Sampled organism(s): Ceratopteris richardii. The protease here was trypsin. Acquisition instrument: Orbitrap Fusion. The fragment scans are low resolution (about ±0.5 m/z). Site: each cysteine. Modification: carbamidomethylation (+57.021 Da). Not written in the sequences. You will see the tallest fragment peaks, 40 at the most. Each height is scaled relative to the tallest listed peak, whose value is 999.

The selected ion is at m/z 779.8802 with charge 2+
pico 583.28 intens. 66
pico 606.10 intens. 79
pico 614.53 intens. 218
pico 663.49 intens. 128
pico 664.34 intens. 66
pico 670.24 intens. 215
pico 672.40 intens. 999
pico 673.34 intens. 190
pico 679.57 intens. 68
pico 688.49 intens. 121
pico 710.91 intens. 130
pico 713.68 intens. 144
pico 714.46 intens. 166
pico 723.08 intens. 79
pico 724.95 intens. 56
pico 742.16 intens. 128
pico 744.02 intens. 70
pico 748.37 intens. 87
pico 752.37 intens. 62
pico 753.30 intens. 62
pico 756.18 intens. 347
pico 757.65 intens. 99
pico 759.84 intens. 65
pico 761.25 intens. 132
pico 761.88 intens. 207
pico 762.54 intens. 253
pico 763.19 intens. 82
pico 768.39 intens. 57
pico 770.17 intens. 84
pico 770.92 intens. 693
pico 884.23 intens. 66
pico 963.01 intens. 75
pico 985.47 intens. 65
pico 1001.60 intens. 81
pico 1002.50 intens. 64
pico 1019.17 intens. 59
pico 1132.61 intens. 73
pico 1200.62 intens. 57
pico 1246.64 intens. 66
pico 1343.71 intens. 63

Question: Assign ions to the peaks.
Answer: y12²⁺ 672.40 | precursor-H2O²⁺ 770.92 | y12-H2O²⁺ 663.49 | y6 688.49 | y9 1001.60 | y13²⁺ 723.08 | y10 1132.61 | y11 1246.64 | b10 985.47 | y9 13C 1002.50 | y12 1343.71 | a12 1200.62

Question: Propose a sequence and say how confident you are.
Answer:
- GGTPNMDVVNENLAK [99%]

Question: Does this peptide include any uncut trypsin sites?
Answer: No missed sites.

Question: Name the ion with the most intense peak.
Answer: It is y12²⁺ at m/z 672.40: the last 12 residues (PNMDVVNENLAK), charge 2+.

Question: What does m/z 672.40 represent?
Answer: The signal at m/z 672.40 corresponds to y12²⁺, namely the last 12 residues (PNMDVVNENLAK), charge 2+.

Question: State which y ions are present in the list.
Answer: y6, y9, y10, y11, y12 and y13.